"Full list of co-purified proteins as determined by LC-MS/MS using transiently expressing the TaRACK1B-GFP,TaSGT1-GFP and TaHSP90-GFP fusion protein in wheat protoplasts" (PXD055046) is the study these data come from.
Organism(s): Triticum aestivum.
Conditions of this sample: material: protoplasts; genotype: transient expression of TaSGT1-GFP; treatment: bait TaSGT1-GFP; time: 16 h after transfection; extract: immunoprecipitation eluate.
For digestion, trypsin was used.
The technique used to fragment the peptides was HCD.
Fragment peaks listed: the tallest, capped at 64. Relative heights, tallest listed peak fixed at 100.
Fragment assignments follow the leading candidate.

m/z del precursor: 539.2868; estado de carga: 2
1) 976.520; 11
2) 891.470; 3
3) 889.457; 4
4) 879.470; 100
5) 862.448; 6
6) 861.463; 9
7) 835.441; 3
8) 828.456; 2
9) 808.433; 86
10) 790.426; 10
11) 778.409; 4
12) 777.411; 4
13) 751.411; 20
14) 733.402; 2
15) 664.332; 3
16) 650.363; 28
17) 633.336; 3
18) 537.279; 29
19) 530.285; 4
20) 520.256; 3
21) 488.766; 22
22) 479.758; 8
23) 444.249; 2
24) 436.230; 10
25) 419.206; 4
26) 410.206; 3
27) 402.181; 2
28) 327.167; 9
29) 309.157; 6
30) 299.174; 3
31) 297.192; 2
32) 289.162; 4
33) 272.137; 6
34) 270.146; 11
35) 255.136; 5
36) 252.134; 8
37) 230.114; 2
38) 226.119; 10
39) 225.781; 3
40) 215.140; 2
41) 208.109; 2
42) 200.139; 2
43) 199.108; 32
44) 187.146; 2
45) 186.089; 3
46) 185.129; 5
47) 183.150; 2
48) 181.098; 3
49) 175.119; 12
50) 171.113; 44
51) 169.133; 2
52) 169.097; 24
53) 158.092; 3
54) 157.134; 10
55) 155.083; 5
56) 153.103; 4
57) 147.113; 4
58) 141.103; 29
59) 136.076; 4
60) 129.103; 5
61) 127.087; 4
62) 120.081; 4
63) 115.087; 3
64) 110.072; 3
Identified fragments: [(120.081, "F immonium"), (141.103, "PA-CO internal"), (158.092, "y1-NH3"), (169.097, "PA internal"), (171.113, "a2"), (175.119, "y1"), (181.098, "b2-H2O"), (187.146, "TL-CO internal"), (199.108, "b2"), (215.140, "TL internal"), (226.119, "PAG internal"), (230.114, "AGT internal"), (252.134, "b3-H2O"), (270.146, "b3"), (272.137, "y2-NH3"), (289.162, "y2"), (299.174, "a4"), (309.157, "b4-H2O"), (327.167, "b4"), (410.206, "b5-H2O"), (419.206, "y3-NH3"), (436.230, "y3"), (479.758, "y9-H2O++"), (488.766, "y9++"), (520.256, "y4-NH3"), (530.285, "parent-H2O++"), (537.279, "y4"), (633.336, "y5-NH3"), (650.363, "y5"), (733.402, "y6-H2O"), (751.411, "y6"), (790.426, "y7-H2O"), (808.433, "y7"), (861.463, "y8-H2O"), (862.448, "y8-NH3"), (879.470, "y8"), (976.520, "y9")]
Proposed sequence: TPAGTLTFNR (99%)
Modifications: none; Elemental formula: C47H76N14O15; Theoretical neutral mass: 1076.5615 Da; Matched intensity: 86%; Measured neutral mass: 1076.559 Da